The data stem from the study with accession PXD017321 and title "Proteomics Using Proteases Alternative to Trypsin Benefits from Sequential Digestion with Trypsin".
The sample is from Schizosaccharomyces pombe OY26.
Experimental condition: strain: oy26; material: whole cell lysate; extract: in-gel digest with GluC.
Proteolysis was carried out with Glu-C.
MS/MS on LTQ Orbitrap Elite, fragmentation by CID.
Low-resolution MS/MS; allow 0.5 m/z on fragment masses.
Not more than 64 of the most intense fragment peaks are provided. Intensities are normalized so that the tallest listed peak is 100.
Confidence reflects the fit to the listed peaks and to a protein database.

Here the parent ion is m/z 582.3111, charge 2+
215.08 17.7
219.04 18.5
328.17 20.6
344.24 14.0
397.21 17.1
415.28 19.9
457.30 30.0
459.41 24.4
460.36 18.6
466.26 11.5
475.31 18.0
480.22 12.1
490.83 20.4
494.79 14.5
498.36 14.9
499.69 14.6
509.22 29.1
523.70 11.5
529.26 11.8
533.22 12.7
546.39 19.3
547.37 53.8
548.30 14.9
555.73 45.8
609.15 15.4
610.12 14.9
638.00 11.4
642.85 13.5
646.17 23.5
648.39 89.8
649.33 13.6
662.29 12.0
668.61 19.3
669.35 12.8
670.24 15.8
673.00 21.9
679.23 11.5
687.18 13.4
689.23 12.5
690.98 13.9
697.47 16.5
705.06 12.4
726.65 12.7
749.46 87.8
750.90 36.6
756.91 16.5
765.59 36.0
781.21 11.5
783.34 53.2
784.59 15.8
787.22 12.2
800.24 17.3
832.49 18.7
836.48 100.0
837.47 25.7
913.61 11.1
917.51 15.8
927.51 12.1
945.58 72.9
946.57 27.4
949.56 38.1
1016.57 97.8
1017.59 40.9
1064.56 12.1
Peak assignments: y2 219.04 | y4 460.36 | y5 547.37 | y6 648.39 | y7 749.46 | y8 836.48 | y9 949.56 | y9 2+ 475.31 | y10 1064.56 | b2 215.08 | b3 328.17 | b4 415.28 | b8 832.49 | b9 945.58 | b10 1016.57 | b4-H2O 397.21 | b5-H2O 498.36 | b9-H2O 927.51 | y5 13C 548.30 | y6 13C 649.33 | y8 13C 837.47 | b9 13C 946.57 | b10 13C 1017.59
Putative peptide: VDLSTTSKLAE
Confidence: confident, 99%
Chemical formula: C49H86N12O20; Cleavages seen: 10 of 10; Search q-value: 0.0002; Protein's organism: Schizosaccharomyces pombe; Neutral mass: 1162.608 Da